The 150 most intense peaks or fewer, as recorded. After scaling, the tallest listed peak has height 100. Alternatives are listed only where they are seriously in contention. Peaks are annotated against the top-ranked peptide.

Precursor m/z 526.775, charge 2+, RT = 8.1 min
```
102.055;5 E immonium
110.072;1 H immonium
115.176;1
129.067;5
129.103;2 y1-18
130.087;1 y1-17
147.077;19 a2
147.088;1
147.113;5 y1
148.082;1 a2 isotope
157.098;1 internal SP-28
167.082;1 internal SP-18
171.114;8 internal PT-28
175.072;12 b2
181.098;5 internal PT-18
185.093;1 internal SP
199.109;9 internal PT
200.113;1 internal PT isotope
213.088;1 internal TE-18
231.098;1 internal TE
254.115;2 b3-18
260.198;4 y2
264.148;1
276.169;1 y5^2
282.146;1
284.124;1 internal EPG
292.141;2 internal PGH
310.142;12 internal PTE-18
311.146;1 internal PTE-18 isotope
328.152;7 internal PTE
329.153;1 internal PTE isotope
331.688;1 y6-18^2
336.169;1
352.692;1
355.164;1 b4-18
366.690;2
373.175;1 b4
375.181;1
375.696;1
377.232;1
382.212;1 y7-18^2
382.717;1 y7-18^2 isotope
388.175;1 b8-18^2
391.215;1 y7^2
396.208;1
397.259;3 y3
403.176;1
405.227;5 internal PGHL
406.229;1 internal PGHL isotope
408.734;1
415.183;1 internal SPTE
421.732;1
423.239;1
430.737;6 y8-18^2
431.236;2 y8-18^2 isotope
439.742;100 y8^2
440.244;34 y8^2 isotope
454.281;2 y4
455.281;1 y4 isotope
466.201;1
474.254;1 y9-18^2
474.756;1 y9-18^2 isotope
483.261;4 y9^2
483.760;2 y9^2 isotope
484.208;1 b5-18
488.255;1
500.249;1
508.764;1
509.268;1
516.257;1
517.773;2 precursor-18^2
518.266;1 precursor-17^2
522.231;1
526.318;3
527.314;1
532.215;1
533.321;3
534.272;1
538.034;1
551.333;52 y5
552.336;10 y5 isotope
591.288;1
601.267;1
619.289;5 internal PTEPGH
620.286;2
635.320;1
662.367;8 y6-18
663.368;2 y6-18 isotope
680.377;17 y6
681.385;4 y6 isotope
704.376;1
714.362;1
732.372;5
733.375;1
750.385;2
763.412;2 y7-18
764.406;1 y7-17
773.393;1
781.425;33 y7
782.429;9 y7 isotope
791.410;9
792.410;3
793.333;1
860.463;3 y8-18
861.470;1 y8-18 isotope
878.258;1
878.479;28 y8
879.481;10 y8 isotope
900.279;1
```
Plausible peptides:
- SSPTEPGHLK - 0.99
Mods: none
Theoretical neutral mass: 1051.5298 Da
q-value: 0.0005
Observed mass: 1051.535 Da

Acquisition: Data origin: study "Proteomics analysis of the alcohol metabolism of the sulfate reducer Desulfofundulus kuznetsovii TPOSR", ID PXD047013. Taxonomy: Desulfofundulus sp. TPOSR. Experimental condition: strain: TPOSR (DSM 110707); genome: GCF_011393055.1; material: cells; treatment: methanol (20 mM) as electron donor; time: mid-exponential phase. Enzymatic digestion was performed using trypsin. The fragmentation method was HCD, and the measurements were made on Orbitrap Exploris 480.